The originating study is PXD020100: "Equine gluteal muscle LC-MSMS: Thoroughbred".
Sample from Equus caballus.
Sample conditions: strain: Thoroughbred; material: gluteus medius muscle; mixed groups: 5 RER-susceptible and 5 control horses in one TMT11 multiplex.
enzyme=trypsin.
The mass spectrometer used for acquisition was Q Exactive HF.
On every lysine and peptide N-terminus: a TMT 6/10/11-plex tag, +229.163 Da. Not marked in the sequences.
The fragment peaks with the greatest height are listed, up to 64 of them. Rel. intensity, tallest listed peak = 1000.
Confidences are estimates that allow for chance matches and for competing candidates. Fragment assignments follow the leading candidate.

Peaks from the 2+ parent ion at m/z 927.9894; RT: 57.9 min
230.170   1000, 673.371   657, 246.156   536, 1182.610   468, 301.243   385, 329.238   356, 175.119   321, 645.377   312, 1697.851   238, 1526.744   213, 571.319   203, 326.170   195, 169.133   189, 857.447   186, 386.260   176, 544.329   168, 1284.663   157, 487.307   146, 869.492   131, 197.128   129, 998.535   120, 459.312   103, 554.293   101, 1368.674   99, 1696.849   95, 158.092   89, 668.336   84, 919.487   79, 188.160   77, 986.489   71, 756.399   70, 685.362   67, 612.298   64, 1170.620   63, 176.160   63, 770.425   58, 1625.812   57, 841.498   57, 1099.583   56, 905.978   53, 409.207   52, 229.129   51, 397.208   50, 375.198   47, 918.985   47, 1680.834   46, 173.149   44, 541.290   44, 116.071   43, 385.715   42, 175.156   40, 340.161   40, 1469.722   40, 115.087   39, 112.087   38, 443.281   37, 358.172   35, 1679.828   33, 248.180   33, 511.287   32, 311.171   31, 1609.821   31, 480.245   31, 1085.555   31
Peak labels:
mz,ion
175.119,y1
246.156,y2
375.198,y3
571.319,y5
685.362,y6
756.399,y7
857.447,y8
986.489,y9
1085.555,y10
1182.610,y11
1368.674,y13
1469.722,y14
1526.744,y15
329.238,b1
386.260,b2
487.307,b3
544.329,b4
673.371,b5
770.425,b6
869.492,b7
998.535,b8
1099.583,b9
1170.620,b10
1284.663,b11
1609.821,b14
158.092,y1-NH3
229.129,y2-NH3
358.172,y3-NH3
554.293,y5-NH3
668.336,y6-NH3
301.243,a1
459.312,a3
645.377,a5
841.498,a7
918.985,parent-H2O(2+)
169.133,PV-CO internal
197.128,PV internal
311.171,NPV internal
326.170,EPV internal
397.208,PVEA internal
612.298,PVETAN internal
112.087,immonium R-NH3
230.170,whole tag
919.487,parent-H2O(2+) isotope
Putative peptide: VGTGEPVETANPVEAR
Estimated probability: 99%
Not ruled out: none
PTMs: only the fixed ones | Chemical formula: C76[13C]4H132N21[15N]O28 | Mass error: -2.3 ppm | Cleavages seen: 14 of 15 | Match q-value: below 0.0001 | Organism: Equus caballus | Stretches of unproven order: P12-V13